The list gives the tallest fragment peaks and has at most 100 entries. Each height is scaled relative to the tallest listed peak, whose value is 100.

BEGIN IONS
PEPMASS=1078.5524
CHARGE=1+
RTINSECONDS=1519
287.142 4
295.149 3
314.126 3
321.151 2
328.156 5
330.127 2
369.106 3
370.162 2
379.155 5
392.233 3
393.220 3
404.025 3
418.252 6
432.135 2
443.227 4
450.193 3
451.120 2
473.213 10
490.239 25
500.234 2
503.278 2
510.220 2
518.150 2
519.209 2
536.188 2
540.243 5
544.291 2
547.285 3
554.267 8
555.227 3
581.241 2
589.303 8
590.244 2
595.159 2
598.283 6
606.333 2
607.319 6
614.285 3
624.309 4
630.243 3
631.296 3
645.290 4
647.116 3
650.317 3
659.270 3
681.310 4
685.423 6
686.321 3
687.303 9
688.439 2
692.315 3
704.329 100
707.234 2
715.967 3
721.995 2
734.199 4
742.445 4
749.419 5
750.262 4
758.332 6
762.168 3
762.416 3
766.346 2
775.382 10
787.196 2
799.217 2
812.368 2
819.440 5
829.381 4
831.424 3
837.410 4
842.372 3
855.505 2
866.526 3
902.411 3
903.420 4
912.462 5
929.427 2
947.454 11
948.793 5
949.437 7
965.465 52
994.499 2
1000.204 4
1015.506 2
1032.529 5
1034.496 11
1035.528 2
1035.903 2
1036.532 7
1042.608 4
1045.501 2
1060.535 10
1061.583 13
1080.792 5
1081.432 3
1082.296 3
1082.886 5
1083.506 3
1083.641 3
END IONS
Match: FRADVDAATL
Estimated confidence: 65%
Other possibilities: FRDAVDAATL (confidence 30%)
Two adjacent residues could be the other way round.
Precursor neutral mass: 1077.545 Da
Labelled peaks (top candidate): 704.329: b6 | 490.239: b4 | 947.454: b9 | 775.382: b7 | 1060.535: prec-H2O | 687.303: b6-NH3 | 589.303: b5 | 758.332: b7-NH3 | 829.381: b8-NH3 | 686.321: b6-H2O | 929.427: b9-H2O | 330.127: internal-DVD

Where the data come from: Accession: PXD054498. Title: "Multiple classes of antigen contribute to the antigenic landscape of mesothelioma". Source organism: Homo sapiens. Sample conditions: material: pleural effusion cells; clinical group: epithelioid malignant pleural mesothelioma; extract: HLA class I peptides (W6/32 immunoprecipitation). A protease was not used on the sample before the peptides were measured. Acquisition instrument: Bruker Daltonics timsTOF series.